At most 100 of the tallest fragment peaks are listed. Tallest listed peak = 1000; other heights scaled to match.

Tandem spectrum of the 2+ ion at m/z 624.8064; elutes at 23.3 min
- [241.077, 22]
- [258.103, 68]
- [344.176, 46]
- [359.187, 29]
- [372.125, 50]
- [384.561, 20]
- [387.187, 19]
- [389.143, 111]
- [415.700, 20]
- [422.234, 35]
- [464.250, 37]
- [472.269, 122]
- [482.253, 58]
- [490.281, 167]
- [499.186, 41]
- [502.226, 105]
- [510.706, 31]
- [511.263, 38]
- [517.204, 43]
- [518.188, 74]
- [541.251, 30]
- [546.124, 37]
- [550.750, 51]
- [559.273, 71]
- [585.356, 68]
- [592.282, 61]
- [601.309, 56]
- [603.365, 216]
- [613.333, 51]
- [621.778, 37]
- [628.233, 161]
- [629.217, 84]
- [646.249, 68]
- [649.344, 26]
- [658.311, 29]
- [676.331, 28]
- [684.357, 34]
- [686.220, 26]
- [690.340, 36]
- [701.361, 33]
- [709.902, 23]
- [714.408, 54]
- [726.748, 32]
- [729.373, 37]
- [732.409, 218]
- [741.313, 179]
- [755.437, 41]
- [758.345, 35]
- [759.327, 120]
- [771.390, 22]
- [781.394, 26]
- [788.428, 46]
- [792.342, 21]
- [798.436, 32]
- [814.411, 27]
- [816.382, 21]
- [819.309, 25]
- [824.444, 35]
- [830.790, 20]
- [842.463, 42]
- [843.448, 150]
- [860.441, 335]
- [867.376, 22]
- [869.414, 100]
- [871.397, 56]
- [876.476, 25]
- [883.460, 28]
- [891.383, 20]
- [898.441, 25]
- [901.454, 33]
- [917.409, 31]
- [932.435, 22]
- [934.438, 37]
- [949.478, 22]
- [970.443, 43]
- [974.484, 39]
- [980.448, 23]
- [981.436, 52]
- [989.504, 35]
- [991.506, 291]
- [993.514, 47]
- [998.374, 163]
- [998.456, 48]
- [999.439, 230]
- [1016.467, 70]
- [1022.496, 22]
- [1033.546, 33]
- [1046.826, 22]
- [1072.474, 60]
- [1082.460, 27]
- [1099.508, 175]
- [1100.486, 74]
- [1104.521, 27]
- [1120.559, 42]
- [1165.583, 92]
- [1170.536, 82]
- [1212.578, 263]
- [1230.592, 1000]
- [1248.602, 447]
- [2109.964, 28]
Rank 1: QEMQELKETL - firm
Calculated mass: 1247.6068 Da | Explained intensity: 55% | Protein: Nucleoprotein TPR (TPR, P12270) | Protein positions: 1474-1483 | Precursor neutral mass: 1247.598 Da
Marked peaks: 490.28 = y4 | 603.37 = y5 | 732.41 = y6 | 860.44 = y7 | 991.51 = y8 | 1120.56 = y9 | 258.10 = b2 | 389.14 = b3 | 517.20 = b4 | 646.25 = b5 | 759.33 = b6 | 1016.47 = b8 | 559.27 = b9^2 | 344.18 = y3-H2O | 472.27 = y4-H2O | 585.36 = y5-H2O | 714.41 = y6-H2O | 842.46 = y7-H2O | 843.45 = y7-NH3 | 422.23 = y7-NH3^2 | 974.48 = y8-NH3 | 241.08 = b2-NH3 | 372.13 = b3-NH3 | 499.19 = b4-H2O | 628.23 = b5-H2O | 629.22 = b5-NH3 | 741.31 = b6-H2O | 869.41 = b7-H2O | 998.46 = b8-H2O | 999.44 = b8-NH3 | 1099.51 = b9-H2O | 1100.49 = b9-NH3 | 550.75 = b9-NH3^2 | 1248.60 = parent | 359.19 = int(KET) | 502.23 = int(MQEL) | 518.19 = int(EMQE)

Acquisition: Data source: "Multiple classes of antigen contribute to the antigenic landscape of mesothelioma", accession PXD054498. In terms of species, the sample is from Homo sapiens. The sample: material: pleural effusion cells; clinical group: epithelioid malignant pleural mesothelioma; extract: HLA class I peptides (W6/32 immunoprecipitation). Proteolytic digestion was not part of the sample preparation. The mass spectrometer was Bruker Daltonics timsTOF series.